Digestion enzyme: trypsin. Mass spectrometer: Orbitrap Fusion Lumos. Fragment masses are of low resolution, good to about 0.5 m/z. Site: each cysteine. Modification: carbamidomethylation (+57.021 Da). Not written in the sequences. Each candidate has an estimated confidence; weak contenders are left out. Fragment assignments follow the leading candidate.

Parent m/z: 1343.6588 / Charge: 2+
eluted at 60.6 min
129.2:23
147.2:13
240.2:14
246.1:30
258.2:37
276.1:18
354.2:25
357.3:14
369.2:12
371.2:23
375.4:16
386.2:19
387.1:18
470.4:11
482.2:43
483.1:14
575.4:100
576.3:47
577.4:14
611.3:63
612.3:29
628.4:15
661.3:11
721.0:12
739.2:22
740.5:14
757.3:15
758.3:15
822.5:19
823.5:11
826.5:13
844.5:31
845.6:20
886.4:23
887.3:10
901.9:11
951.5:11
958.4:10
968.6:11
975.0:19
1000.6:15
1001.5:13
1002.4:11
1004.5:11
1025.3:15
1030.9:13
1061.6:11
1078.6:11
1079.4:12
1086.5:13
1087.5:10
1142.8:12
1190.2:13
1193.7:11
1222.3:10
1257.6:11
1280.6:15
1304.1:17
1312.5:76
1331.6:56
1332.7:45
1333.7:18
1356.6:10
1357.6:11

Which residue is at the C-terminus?
K, that is, lysine.

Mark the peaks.
mz,ion
147.2,y(1) +K
246.1,y(2) +V
375.4,y(3) +E
575.4,y(5) +TV
844.5,y(8) +PGD
1000.6,y(9) +R
1331.6,y(12) +PSF
354.2,b(3) +(pyro)-QLE
482.2,b(4) +Q
611.3,b(5) +E
739.2,b(6) +Q
886.4,b(7) +M(ox)
129.2,y(1)-H2O
826.5,y(8)-H2O
483.1,b(4) 13C
576.3,y(5) 13C
612.3,b(5) 13C
845.6,y(8) 13C
887.3,b(7) 13C
1332.7,y(12) 13C

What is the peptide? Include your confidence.
(pyro)-QLEQEQM(ox)KQNVPSFRPGDTVEVK
Confidence in the match: 99%
Next best: none

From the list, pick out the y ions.
y1, y2, y3, y5, y8, y9 and y12.